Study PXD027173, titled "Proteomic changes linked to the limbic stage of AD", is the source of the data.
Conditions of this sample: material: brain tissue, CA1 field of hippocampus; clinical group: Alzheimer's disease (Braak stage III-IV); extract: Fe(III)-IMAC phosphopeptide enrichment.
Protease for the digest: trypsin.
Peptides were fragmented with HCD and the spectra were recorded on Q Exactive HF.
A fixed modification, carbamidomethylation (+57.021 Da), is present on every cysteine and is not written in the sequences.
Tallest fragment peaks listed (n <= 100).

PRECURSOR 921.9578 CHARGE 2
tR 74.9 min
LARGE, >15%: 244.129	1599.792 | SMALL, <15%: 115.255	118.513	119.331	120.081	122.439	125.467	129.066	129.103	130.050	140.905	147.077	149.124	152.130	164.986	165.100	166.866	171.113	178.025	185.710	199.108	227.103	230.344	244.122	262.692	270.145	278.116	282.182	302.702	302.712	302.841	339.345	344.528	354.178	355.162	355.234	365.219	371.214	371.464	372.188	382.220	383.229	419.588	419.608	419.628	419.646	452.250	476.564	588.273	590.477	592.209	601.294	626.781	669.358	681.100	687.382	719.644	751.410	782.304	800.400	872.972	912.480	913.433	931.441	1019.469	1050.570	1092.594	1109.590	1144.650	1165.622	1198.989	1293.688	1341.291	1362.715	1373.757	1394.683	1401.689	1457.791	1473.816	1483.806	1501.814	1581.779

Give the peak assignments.
147.077: y1 +Q
244.129: y2 +P
372.188: y3 +Q
601.294: y5 +TQ
912.480: y8 +PLT
1293.688: y11 +PQR
199.108: b2 +TP
270.145: b3 +A
383.229: b4 +L
931.441: b8
1599.792: b14
800.400: b14++
129.066: y1-H2O
130.050: y1-NH3
227.103: y2-NH3
354.178: y3-H2O
355.162: y3-NH3
1050.570: y9-H2O
1362.715: y12-H3PO4
365.219: b4-H2O
452.250: b5-H3PO4
1144.650: b11-H3PO4
1373.757: b13-H3PO4
687.382: b13-H3PO4++
1501.814: b14-H3PO4
1581.779: b14-H2O
751.410: b14-H3PO4++
171.113: a2
355.234: a4
872.972: precursor-H3PO4++
282.182: int. PAL
382.220: int. PQR
669.358: int. PLTTQQ

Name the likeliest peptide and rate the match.
TPALS[Phospho]PQRPLTTQQPQ [high]

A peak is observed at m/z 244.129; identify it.
m/z 244.129 is identified as y2, representing the last 2 residues (PQ), charge 1+.

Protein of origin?
Synapsin-2 (SYN2, Q92777), residues 421 to 436.

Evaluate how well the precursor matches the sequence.
Theoretical m/z 921.9591; mass error -1.4 ppm.